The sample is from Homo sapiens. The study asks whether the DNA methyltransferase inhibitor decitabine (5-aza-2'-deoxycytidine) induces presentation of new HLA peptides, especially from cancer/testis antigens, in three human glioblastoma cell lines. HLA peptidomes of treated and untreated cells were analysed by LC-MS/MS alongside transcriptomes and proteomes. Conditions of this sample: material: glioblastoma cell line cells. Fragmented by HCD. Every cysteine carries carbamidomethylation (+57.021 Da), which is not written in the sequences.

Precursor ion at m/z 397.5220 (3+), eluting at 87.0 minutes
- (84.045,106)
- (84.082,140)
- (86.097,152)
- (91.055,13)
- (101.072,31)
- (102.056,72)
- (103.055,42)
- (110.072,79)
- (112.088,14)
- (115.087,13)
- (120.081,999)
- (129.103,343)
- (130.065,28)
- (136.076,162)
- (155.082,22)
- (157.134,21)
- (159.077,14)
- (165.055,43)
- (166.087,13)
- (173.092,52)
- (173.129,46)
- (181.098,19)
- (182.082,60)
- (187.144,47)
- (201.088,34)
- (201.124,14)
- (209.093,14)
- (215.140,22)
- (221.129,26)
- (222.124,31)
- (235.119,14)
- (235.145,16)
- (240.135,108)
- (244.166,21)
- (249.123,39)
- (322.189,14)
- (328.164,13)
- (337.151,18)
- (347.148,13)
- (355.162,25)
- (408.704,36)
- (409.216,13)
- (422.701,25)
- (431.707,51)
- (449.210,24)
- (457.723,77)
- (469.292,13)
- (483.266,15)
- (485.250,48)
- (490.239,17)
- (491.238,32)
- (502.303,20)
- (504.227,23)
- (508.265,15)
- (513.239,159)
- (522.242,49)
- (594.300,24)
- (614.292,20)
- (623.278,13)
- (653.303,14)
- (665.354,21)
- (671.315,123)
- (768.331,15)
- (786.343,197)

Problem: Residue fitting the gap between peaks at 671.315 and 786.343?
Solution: Spacing 115.028 -> aspartate (D), residue mass 115.027.

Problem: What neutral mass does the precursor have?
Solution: The expression (m/z − 1.00728) × 3 evaluates to 1189.544 Da.

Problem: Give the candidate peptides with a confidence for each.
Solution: FEKDGERFY [firm, 99%]

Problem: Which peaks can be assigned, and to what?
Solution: [(84.045, "imm E-H2O"), (84.082, "imm K-NH3"), (102.056, "imm E"), (112.088, "imm R-NH3"), (120.081, "imm F"), (136.076, "imm Y"), (182.082, "y1"), (249.123, "a2"), (422.701, "b7-H2O++"), (431.707, "b7++"), (449.210, "y7-NH3++"), (457.723, "y7++"), (485.250, "y3"), (490.239, "int GERF"), (513.239, "y8-H2O++"), (522.242, "y8++"), (614.292, "y4"), (653.303, "y5-H2O"), (671.315, "y5"), (768.331, "y6-H2O"), (786.343, "y6")]